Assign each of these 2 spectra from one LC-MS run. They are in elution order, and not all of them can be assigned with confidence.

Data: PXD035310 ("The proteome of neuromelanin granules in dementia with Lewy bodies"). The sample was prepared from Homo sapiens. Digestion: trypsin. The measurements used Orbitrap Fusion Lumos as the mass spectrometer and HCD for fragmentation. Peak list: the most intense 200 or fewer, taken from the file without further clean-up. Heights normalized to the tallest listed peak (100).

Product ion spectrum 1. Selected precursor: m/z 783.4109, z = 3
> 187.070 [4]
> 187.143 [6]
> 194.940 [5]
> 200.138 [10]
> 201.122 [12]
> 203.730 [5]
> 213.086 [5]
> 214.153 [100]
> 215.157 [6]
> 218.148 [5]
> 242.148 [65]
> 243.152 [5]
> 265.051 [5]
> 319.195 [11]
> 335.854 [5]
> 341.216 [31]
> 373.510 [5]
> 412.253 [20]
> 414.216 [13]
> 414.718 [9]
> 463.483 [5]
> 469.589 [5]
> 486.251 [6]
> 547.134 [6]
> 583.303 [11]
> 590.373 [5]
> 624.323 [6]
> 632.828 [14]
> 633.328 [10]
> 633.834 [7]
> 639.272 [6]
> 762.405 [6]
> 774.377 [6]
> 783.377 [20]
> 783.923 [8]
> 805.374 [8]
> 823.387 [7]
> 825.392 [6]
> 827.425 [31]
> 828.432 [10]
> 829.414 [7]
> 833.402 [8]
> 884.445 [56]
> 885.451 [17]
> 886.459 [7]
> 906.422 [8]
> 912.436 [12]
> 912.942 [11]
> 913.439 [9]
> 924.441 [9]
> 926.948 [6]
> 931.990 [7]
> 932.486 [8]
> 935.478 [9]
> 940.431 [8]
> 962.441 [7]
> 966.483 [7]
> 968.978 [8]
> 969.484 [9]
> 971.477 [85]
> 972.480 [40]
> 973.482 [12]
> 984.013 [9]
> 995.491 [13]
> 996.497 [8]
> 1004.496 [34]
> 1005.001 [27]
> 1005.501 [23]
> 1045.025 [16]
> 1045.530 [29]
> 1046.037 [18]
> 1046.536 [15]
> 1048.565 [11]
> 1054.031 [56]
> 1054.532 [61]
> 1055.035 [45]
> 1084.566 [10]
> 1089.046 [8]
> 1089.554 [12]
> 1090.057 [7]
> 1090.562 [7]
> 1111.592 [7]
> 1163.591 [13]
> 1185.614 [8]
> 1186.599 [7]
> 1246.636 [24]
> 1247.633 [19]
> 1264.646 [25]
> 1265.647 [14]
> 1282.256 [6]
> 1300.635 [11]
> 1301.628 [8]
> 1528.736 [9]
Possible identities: {"[Carbamidomethyl]-ALVAIGTHDLDTLSGPFTYTAK": 0.55}
Explained peaks:
200.138,y2-H2O
201.122,y2-NH3
214.153,a2
215.157,a2 13C
218.148,y2
242.148,b2
243.152,b2 13C
319.195,y3
341.216,b3
412.253,b4
414.216,y7^2
414.718,y7^2 13C
583.303,y5
632.828,b12^2
633.328,b12^2 13C
633.834,b12^2 13C2
827.425,y7
828.432,y7 13C
833.402,y15^2
884.445,y8
885.451,y8 13C
886.459,y8 13C2
912.436,y17^2
912.942,y17^2 13C
913.439,y17^2 13C2
935.478,b9
968.978,y18^2
969.484,y18^2 13C
971.477,y9
972.480,y9 13C
973.482,y9 13C2
995.491,y19-H2O^2
1004.496,y19^2
1005.001,y19^2 13C
1005.501,y19^2 13C2
1045.025,y20-H2O^2
1045.530,y20-NH3^2
1046.037,y20-NH3^2 13C
1046.536,y20-NH3^2 13C2
1048.565,b10
1054.031,y20^2
1054.532,y20^2 13C
1055.035,y20^2 13C2
1084.566,y10
1163.591,b11
1185.614,y11
1246.636,b12-H2O
1247.633,b12-H2O 13C
1264.646,b12
1265.647,b12 13C
1300.635,y12
1301.628,y12 13C
1528.736,y14

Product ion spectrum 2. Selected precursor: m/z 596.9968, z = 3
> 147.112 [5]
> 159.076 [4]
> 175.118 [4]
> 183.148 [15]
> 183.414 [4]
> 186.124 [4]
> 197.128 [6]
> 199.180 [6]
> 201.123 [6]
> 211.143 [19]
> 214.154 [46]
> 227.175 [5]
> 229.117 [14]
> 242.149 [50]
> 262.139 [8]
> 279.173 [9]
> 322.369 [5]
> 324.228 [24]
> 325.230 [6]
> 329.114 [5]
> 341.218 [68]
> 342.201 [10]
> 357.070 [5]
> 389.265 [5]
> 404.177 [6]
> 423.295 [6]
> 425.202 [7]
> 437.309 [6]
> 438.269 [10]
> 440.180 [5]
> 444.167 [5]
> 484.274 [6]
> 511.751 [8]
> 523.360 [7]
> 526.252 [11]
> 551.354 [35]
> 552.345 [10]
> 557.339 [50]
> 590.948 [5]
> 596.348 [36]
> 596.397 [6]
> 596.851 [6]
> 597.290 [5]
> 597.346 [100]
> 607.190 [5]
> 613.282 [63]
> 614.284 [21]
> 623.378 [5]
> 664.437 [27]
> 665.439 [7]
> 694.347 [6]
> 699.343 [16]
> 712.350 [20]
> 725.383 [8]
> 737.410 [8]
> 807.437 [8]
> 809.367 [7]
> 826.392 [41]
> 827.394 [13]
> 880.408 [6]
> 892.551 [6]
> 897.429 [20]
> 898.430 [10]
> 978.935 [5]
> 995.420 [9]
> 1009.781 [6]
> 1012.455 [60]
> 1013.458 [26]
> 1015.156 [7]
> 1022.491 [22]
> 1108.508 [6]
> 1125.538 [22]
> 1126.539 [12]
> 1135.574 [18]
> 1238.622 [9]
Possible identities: {"[Carbamidomethyl]-AIVPILLDANVSTYDK": 0.75}
Explained peaks:
147.112,y1
183.148,internal-PI-CO
197.128,internal-VP
199.180,internal-IL-CO
201.123,internal-LD-CO
211.143,internal-PI
214.154,a2
227.175,internal-IL
229.117,internal-LD
242.149,b2
262.139,y2
324.228,internal-PIL
325.230,internal-PIL 13C
341.218,b3
342.201,internal-LLD
423.295,internal-IVPI
425.202,y3
437.309,internal-PILL
438.269,b4
523.360,a5
526.252,y4
551.354,b5
613.282,y5
614.284,y5 13C
623.378,internal-PILLDA
664.437,b6
665.439,b6 13C
712.350,y6
809.367,y7-NH3
826.392,y7
827.394,y7 13C
880.408,y8-NH3
892.551,b8
897.429,y8
898.430,y8 13C
995.420,y9-NH3
1012.455,y9
1013.458,y9 13C
1108.508,y10-NH3
1125.538,y10
1126.539,y10 13C
1238.622,y11